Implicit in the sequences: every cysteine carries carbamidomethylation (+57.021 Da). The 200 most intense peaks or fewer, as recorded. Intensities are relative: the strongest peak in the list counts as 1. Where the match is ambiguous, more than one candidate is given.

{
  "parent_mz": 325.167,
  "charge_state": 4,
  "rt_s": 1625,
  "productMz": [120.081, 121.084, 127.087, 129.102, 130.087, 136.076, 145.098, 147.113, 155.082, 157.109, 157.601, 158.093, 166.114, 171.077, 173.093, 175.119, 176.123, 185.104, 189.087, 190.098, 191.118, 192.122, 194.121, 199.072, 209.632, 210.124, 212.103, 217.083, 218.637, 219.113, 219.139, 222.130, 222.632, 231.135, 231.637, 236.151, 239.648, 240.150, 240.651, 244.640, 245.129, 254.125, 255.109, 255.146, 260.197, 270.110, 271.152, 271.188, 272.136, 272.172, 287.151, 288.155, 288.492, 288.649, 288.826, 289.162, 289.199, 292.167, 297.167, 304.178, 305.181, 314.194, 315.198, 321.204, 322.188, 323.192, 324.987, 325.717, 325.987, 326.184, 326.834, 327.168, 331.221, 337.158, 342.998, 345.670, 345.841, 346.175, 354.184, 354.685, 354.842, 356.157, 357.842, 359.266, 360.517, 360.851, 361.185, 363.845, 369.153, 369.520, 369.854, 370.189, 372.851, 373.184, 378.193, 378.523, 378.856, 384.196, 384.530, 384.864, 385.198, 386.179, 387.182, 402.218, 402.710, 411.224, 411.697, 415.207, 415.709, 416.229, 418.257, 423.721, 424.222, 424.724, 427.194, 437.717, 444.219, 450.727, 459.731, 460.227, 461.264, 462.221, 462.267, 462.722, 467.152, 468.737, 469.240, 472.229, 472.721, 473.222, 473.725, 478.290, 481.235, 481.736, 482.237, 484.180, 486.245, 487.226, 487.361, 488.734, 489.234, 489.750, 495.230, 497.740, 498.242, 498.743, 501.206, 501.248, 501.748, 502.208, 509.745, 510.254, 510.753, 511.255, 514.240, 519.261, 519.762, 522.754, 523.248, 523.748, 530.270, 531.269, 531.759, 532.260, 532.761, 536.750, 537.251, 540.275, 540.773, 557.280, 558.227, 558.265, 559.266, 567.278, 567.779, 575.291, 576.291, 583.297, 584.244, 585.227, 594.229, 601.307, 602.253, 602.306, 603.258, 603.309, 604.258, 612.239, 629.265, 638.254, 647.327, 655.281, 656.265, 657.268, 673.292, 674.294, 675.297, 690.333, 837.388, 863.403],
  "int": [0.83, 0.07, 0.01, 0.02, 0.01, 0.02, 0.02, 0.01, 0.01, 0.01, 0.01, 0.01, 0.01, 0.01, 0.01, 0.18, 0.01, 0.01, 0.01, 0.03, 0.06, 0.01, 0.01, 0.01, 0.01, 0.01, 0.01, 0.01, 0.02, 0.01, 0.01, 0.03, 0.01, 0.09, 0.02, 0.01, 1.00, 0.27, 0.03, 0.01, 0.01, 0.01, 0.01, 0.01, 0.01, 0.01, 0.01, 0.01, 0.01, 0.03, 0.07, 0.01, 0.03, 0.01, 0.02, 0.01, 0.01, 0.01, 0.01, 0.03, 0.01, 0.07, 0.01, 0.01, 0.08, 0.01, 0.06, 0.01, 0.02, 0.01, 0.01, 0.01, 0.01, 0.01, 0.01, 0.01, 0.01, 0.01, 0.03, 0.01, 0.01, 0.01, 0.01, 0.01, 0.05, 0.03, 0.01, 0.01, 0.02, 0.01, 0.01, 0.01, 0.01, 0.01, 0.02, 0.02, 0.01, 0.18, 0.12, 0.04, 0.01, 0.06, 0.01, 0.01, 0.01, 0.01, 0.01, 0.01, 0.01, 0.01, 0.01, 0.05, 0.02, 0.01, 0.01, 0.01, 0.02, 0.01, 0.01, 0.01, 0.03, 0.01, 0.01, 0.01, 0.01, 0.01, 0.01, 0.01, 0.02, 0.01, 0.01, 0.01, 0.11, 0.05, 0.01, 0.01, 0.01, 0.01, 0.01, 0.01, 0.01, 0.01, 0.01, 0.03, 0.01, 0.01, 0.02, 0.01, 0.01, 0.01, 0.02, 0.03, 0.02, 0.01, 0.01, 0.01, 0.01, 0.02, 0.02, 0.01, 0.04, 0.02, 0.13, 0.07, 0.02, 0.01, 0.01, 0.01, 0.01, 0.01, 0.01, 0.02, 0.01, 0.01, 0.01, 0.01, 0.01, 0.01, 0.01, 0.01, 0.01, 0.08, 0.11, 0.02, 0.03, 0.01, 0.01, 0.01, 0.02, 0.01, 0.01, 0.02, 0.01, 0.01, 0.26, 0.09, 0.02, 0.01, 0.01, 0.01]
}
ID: FATDRNDFRR - 99%
Modified residues: none
Molecular formula: C55H84N20O17
Calculated mass: 1296.6323 Da
Share of listed intensity explained: 67%
Bonds covered: 8 of 9
Source protein: Mitochondrial import receptor subunit TOM6 homolog (TOMM6, Q96B49)
Protein positions: 34-43
Protein's organism: Homo sapiens
Residues whose order the peaks leave open: N6-D7
Annotated peaks: 120.081 imm. F, 121.084 imm. F M+1, 145.098 int AT-CO, 155.082 int AT-H2O, 157.109 y1-H2O, 157.601 y2-NH3^2+, 158.093 y1-NH3, 166.114 y2^2+, 173.093 int AT, 175.119 y1, 176.123 y1 M+1, 189.087 int TD-CO, 191.118 a2, 192.122 a2 M+1, 199.072 int TD-H2O, 217.083 int TD, 219.113 b2, 231.135 y3-NH3^2+, 231.637 y3-NH3^2+ M+1, 239.648 y3^2+, 240.150 y3^2+ M+1, 240.651 y3^2+ M+2, 271.152 int RN, 272.136 int DR, 288.492 y6^3+, 288.649 y4-NH3^2+, 288.826 y6^3+ M+1, 289.162 y6^3+ M+2, 292.167 a3, 304.178 int FR, 305.181 int FR M+1, 314.194 y2-NH3, 315.198 y2-NH3 M+1, 326.834 y7^3+, 327.168 y7^3+ M+1, 331.221 y2, 345.670 y5-NH3^2+, 354.184 y5^2+, 354.685 y5^2+ M+1, 360.517 y8^3+, 360.851 y8^3+ M+1, 361.185 y8^3+ M+2, 373.184 int TDR, 384.196 y9^3+, 384.530 y9^3+ M+1, 384.864 y9^3+ M+2, 385.198 y9^3+ M+3, 386.179 int DRN, 387.182 int DRN M+1, 423.721 y6-NH3^2+, 424.222 y6-NH3^2+ M+1, 424.724 y6-NH3^2+ M+2, 444.219 int ATDR, 461.264 y3-NH3, 462.267 y3-NH3 M+1, 478.290 y3, 481.235 y7-NH3^2+, 481.736 y7-NH3^2+ M+1, 482.237 y7-NH3^2+ M+2, 487.226 int TDRN, 489.750 y7^2+, 501.206 int DRND, 502.208 int DRND M+1, 531.759 y8-NH3^2+, 532.260 y8-NH3^2+ M+1, 532.761 y8-NH3^2+ M+2, 540.275 y8^2+, 540.773 y8^2+ M+1, 567.278 y9-NH3^2+, 567.779 y9-NH3^2+ M+1, 576.291 y4-NH3, 690.333 y5-NH3

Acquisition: The analysed material came from Homo sapiens. The digesting enzyme was trypsin. Fragmentation technique: HCD.